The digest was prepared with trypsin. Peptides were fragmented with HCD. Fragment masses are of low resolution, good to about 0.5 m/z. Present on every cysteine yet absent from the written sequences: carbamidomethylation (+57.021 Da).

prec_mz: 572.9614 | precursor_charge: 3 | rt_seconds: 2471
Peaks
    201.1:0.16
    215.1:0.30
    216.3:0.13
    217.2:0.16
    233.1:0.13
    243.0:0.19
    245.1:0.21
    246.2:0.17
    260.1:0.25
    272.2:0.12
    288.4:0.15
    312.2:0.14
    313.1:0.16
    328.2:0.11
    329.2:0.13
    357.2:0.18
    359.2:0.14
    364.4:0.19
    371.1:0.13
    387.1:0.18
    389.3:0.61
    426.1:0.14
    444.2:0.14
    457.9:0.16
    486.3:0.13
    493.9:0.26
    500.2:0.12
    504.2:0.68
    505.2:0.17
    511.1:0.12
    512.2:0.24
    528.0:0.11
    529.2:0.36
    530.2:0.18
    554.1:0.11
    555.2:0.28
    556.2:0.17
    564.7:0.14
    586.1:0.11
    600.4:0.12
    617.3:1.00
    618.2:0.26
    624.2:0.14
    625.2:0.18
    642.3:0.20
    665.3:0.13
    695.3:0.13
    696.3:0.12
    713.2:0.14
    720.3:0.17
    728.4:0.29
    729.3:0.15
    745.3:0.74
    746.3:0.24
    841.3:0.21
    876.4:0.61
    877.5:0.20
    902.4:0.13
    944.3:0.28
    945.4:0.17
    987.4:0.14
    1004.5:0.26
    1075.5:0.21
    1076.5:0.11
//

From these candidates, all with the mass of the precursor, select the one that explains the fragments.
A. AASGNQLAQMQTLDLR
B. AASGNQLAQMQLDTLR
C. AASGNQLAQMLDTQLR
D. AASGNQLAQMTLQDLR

The answer is B.

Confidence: very strong
Assigned peaks:
357.2 b8++
371.1 y3-H2O
389.3 y3
504.2 y4
505.2 y4 isotope
511.1 b6-H2O
512.2 b6-NH3
529.2 b6
617.3 y5
618.2 y5 isotope
624.2 b7-H2O
642.3 b7
665.3 b13++
695.3 b8-H2O
745.3 y6
746.3 y6 isotope
841.3 b9
876.4 y7
877.5 y7 isotope
1004.5 y8
1075.5 y9
1076.5 y9 isotope